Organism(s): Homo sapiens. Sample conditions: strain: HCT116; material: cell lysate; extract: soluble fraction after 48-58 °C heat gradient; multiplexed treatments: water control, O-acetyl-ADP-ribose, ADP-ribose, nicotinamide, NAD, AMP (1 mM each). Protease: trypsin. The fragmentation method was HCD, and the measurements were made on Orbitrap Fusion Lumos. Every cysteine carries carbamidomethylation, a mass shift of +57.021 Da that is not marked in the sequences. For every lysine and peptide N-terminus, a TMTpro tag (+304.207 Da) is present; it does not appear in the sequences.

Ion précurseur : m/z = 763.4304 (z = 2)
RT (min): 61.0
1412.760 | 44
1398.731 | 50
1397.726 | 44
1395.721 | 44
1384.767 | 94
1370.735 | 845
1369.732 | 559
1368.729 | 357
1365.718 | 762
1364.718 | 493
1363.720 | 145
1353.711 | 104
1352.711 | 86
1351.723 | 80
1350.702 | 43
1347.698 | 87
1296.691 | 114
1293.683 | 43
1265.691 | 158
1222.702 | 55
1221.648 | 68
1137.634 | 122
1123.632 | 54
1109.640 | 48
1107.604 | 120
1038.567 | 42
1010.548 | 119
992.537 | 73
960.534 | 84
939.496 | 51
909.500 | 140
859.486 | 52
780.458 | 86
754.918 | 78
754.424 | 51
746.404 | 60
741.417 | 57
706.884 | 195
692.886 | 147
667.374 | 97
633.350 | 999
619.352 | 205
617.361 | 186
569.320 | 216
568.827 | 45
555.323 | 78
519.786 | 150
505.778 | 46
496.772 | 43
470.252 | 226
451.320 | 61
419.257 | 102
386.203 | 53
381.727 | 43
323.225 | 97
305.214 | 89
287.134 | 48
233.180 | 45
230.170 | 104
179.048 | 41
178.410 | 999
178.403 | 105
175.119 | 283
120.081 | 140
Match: NFTLETIVER
Reliability: 99%
Runners-up: none
PTMs: only the fixed ones
Formula: C62[13C]7H113N15[15N]2O21
Bond coverage: 9 of 9
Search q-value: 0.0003
Protein match: E3 ubiquitin-protein ligase TRIM36 (TRIM36, Q9NQ86)
Position in protein: 135-144
Species: Homo sapiens
Neutral mass: 1524.846 Da
Fragment annotation:
imm F 120.081
y1 175.119
y2-NH3 287.134
whole tag 305.214
y3-NH3 386.203
b1 419.257
y5 617.361
b3 667.374
y6 746.404
prec-H2O²⁺ 754.424
prec-NH3²⁺ 754.918
b4 780.458
y7 859.486
b5 909.500
y8 960.534
b6-H2O 992.537
b6 1010.548
y9 1107.604
b7 1123.632
b8 1222.702